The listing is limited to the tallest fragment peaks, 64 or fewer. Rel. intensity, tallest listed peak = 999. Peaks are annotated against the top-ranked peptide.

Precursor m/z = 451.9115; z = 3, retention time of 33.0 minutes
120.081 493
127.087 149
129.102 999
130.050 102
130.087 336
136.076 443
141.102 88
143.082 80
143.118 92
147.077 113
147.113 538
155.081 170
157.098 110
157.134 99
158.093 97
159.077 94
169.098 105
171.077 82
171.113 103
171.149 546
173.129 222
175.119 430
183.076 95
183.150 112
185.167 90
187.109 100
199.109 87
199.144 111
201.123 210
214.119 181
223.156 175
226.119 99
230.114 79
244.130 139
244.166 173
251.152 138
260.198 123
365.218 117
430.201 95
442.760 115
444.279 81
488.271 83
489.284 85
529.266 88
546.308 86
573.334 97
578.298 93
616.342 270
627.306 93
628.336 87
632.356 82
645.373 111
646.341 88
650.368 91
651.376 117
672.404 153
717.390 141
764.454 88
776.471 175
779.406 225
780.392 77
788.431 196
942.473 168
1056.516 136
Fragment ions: 147.113 -> y1 | 187.109 -> y3++ | 616.342 -> y5 | 779.406 -> y6 | 942.473 -> y7 | 1056.516 -> y8 | 578.298 -> y9++ | 199.144 -> b2 | 129.102 -> y1-H2O | 130.087 -> y1-NH3 | 171.149 -> a2 | 136.076 -> Y immonium
Ranking: {"VVVNYYSRPEK": "99%"}
Theoretical neutral mass: 1352.7089 Da; Mass error: +2.8 ppm; Explained intensity: 37%; Bond coverage: 7 of 10; Neutral mass: 1352.713 Da

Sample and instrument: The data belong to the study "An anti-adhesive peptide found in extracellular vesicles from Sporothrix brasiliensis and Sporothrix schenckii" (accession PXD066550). Source organism: Sporothrix sp. Proteins were digested with trypsin. Spectra from Orbitrap Exploris 480, fragmentation method HCD.